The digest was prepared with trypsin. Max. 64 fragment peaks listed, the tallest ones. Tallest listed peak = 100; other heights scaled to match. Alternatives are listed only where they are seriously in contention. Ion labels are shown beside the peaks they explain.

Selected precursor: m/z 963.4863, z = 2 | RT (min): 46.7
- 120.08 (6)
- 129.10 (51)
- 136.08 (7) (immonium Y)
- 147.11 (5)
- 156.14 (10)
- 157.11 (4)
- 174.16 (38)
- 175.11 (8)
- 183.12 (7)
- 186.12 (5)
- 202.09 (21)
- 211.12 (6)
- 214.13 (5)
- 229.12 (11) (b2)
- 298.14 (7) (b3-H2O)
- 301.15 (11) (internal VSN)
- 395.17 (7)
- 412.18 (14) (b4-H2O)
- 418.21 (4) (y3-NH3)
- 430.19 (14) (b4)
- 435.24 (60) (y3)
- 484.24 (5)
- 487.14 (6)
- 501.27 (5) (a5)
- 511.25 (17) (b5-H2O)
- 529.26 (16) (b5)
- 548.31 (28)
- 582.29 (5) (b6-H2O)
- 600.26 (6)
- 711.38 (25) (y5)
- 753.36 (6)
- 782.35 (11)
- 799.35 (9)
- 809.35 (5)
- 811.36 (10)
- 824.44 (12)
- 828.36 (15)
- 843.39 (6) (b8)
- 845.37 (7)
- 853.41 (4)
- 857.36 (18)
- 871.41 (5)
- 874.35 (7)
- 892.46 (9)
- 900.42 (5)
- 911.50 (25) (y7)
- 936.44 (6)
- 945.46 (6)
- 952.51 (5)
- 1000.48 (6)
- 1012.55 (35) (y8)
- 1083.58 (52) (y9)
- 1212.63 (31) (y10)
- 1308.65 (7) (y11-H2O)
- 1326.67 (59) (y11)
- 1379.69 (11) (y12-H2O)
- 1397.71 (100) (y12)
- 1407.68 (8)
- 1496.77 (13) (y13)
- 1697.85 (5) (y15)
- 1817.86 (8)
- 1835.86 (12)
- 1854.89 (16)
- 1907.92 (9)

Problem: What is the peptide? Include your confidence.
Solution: EVSNVANEATSLYLPYR (0.99)

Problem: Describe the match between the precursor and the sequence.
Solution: Error in ppm: +2.6 (calculated m/z 963.4838).